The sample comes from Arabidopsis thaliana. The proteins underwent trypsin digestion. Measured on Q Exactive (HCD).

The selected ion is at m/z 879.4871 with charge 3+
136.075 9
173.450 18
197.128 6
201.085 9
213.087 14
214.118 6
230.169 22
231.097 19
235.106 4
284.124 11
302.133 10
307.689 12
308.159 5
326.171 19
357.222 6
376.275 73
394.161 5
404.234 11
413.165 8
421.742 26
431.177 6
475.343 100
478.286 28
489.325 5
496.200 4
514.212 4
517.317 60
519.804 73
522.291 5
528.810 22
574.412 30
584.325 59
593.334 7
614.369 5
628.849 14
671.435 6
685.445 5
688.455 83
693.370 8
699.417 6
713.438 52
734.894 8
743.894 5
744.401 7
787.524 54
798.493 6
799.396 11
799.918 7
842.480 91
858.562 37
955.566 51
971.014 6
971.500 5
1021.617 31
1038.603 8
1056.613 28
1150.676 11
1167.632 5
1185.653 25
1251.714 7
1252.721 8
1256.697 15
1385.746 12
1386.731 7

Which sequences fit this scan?
[TMT6plex]-SSLPVELTEAETEYAVNVVK[TMT6plex] - confident, 99%

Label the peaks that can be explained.
imm. Y	136.075
internal-PV	197.128
internal-EA	201.085
internal-TE-H2O	213.087
internal-VN	214.118
intact tag	230.169
internal-TE	231.097
internal-YA	235.106
internal-TEA-H2O	284.124
internal-TEA	302.133
internal-PVE-H2O	308.159
internal-PVE	326.171
y1	376.275
internal-TEY	394.161
b2	404.234
internal-TEAE	431.177
y2	475.343
a3	489.325
b3	517.317
y3	574.412
b4	614.369
y4-NH3	671.435
a5	685.445
y4	688.455
b5	713.438
y5	787.524
b6	842.480
y6	858.562
b7	955.566
y7	1021.617
b8-H2O	1038.603
b8	1056.613
y8	1150.676
b9	1185.653
y9	1251.714
y9 isotope	1252.721
b10	1256.697
b11	1385.746

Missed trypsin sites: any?
No.